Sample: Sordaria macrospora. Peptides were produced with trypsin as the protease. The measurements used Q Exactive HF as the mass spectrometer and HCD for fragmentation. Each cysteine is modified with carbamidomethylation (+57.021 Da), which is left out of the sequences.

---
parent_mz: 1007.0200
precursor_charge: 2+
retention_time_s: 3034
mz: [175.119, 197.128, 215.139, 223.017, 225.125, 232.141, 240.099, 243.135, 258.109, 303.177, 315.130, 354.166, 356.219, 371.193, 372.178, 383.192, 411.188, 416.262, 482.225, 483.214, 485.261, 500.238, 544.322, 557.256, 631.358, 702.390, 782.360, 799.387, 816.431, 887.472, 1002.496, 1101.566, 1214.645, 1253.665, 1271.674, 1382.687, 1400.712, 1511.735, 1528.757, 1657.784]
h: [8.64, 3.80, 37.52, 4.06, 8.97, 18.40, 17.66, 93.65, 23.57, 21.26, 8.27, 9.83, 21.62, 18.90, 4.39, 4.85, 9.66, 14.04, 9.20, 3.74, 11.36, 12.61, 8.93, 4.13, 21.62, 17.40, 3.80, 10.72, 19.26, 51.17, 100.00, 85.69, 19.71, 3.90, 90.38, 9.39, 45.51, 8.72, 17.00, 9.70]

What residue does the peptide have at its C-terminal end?
Residue: arginine (R).

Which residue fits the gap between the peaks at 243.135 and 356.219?
Between the peaks lies a gap of 113.084, matching leucine or isoleucine (L/I), for which the residue mass is 113.084.

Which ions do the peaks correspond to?
175.119: y1, 232.141: y2, 303.177: y3, 416.262: y4, 544.322: y5, 631.358: y6, 702.390: y7, 816.431: y8, 887.472: y9, 1002.496: y10, 1101.566: y11, 1214.645: y12, 1271.674: y13, 1400.712: y14, 1528.757: y15, 243.135: b2, 356.219: b3, 485.261: b4, 799.387: b7, 1382.687: b13, 1253.665: y13-H2O, 1511.735: y15-NH3, 225.125: b2-H2O, 782.360: b7-NH3, 215.139: a2, 240.099: internal EQ-H2O, 258.109: internal EQ, 315.130: internal QEG, 354.166: internal ELE-H2O, 371.193: internal LEQ, 372.178: internal ELE, 500.238: internal ELEQ

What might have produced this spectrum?
- LELEQEGLVDANASQLAGR [0.99]

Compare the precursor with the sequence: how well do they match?
Referenced to the computed m/z of 1007.0160, the error is +4.0 ppm.

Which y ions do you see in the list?
y1, y2, y3, y4, y5, y6, y7, y8, y9, y10, y11, y12, y13, y14 and y15.